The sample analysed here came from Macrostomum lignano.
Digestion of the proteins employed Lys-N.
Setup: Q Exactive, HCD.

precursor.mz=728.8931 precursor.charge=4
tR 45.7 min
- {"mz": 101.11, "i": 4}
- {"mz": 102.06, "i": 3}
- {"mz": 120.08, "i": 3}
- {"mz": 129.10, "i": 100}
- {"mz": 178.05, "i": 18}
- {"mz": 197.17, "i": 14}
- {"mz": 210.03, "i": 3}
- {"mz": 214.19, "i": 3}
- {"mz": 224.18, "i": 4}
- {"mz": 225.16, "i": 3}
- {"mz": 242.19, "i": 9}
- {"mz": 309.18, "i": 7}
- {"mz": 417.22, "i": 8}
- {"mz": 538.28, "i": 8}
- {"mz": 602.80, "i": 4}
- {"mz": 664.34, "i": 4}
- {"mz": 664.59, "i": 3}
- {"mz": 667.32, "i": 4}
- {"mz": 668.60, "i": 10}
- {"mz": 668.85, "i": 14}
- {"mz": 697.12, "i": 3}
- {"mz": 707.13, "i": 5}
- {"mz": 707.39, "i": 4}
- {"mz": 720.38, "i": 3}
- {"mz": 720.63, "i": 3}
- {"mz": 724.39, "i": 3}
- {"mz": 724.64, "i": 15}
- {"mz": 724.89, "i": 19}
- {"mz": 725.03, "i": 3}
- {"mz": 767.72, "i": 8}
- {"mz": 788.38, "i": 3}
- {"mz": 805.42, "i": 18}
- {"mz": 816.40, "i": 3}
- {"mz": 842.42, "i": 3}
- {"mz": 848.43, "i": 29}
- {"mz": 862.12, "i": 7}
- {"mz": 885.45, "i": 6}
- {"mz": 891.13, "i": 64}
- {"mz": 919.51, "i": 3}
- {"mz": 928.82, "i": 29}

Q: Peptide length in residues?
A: Its length is 24 residues.

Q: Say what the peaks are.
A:
891.13,y22+++
848.43,y21+++
928.82,y23+++
724.89,prec-NH3++++ isotope
805.42,y20+++
724.64,prec-NH3++++
668.85,y22++++ isotope
668.60,y22++++
242.19,b2
417.22,y7++
538.28,y9++
767.72,y19+++
309.18,y5++
224.18,b2-H2O
101.11,a1
602.80,y10++
667.32,y11++
788.38,y13++
102.06,imm. E
816.40,y7-NH3
225.16,b2-NH3
725.03,y18+++
919.51,b15++
724.39,prec-H2O++++
214.19,a2

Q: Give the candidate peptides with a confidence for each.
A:
- KIKELQARIQELEEELESERQARS - 99%